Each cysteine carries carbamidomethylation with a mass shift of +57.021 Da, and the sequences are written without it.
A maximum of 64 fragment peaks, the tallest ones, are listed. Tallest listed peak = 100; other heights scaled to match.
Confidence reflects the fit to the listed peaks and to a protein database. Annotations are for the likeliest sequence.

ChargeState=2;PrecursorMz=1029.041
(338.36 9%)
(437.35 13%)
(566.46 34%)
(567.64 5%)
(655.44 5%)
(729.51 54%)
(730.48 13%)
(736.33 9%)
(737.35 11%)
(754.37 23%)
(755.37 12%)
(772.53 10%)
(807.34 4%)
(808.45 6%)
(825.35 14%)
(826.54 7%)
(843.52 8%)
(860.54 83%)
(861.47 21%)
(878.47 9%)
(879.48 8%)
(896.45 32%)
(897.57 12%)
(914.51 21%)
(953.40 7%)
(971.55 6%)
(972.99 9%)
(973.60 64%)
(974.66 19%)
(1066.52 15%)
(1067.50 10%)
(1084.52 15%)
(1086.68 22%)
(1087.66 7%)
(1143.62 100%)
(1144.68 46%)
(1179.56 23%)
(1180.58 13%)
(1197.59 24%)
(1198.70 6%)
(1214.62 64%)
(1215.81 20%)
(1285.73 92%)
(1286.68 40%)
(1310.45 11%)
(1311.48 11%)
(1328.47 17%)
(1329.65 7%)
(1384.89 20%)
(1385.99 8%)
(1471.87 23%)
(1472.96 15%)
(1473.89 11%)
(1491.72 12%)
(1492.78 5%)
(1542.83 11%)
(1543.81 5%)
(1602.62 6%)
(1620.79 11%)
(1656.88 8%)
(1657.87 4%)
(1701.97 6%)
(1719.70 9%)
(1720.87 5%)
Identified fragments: 1143.62: y9, 1285.73: y11, 860.54: y6, 1214.62: y10, 973.60: y7, 729.51: y5, 1144.68: y9 isotope, 1286.68: y11 isotope, 566.46: y4, 896.45: b10-H2O, 1197.59: b13 or y10-NH3, 1471.87: y13, 754.37: b8-H2O, 1086.68: y8, 861.47: y6 isotope, 914.51: b10, 1215.81: y10 isotope, 1384.89: y12, 974.66: y7 isotope, 1084.52: b12, 1472.96: y13 isotope, 730.48: y5 isotope, 437.35: y3, 1491.72: b15, 1620.79: b16, 1542.83: y14, 772.53: b8, 736.33: y13++, 338.36: y2, 1656.88: y15, 1385.99: y12 isotope, 1087.66: y8 isotope, 953.40: b11-H2O, 971.55: b11, 1701.97: b17-H2O, 567.64: y4 isotope, 1492.78: b15 isotope, 655.44: b7-H2O, 1543.81: y14 isotope, 1657.87: y15 isotope
Peptide: VTSLNASVAAGLLMYEVYR, 0.99
Modifications: none | Molecular formula: C92H149N23O28S | Calculated monoisotopic mass: 2056.0663 Da | Bond coverage: 14 of 18 | From protein: Putative TrmH family tRNA/rRNA methyltransferase YacO (yacO, Q06753) | Protein positions: 224-242 | Observed mass: 2056.067 Da | Order not shown by the fragments: V1-L4, Y18-R19

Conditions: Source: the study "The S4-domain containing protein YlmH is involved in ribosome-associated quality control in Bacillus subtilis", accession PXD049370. The sample material stems from Bacillus subtilis subsp. subtilis str. 168. The study looks for new ribosome rescue factors in Bacillus subtilis and identifies YlmH as a ribosome-associated quality control factor. Proteomics of anti-FLAG pull-downs (YlmH-FLAG, other tagged proteins and an untagged control) confirmed that YlmH co-purifies with 50S ribosomal subunit proteins. Conditions of this sample: strain: 168; material: cells; medium: LB; extract: anti-FLAG affinity pull-down, in-gel tryptic digest. Proteolysis was carried out with trypsin. Instrument of acquisition: Q Exactive Plus. Fragment masses are of low resolution, good to about 0.5 m/z.